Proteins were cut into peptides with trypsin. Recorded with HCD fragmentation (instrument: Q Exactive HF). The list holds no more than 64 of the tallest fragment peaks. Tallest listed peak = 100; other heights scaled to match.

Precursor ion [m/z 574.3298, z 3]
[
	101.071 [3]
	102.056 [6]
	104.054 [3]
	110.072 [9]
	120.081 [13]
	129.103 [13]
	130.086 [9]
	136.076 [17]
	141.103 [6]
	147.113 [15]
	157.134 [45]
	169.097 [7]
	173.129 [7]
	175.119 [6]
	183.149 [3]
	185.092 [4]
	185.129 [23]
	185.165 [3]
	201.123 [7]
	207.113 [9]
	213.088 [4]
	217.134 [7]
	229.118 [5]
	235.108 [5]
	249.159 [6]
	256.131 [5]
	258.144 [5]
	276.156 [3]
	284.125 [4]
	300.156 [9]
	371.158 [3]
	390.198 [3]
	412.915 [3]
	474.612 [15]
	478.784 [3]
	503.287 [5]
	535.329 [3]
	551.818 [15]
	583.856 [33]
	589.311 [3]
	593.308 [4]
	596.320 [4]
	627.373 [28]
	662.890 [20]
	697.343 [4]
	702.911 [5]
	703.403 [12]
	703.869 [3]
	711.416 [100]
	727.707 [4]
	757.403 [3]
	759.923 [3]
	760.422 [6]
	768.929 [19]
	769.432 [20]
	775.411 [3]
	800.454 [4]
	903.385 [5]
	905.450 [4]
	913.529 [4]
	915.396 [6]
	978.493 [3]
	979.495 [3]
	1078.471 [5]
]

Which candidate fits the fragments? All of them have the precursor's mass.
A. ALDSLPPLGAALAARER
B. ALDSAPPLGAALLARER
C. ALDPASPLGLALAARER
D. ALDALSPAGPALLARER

(C)

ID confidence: 0.99
What each peak is: {"711.416": "y14++", "157.134": "a2", "583.856": "y11++", "627.373": "y12++", "185.129": "b2", "662.890": "y13++", "769.432": "y7-NH3", "768.929": "y15++", "474.612": "y14+++", "300.156": "b3", "201.123": "internal LD-CO", "169.097": "internal PA", "102.056": "immonium E", "175.119": "y1", "760.422": "y15-NH3++", "141.103": "internal PA-CO", "256.131": "internal PAS", "229.118": "internal LD", "284.125": "internal DPA", "185.092": "internal SP", "213.088": "internal DP", "478.784": "y9++", "535.329": "y10++", "759.923": "y15-H2O++", "371.158": "internal DPAS"}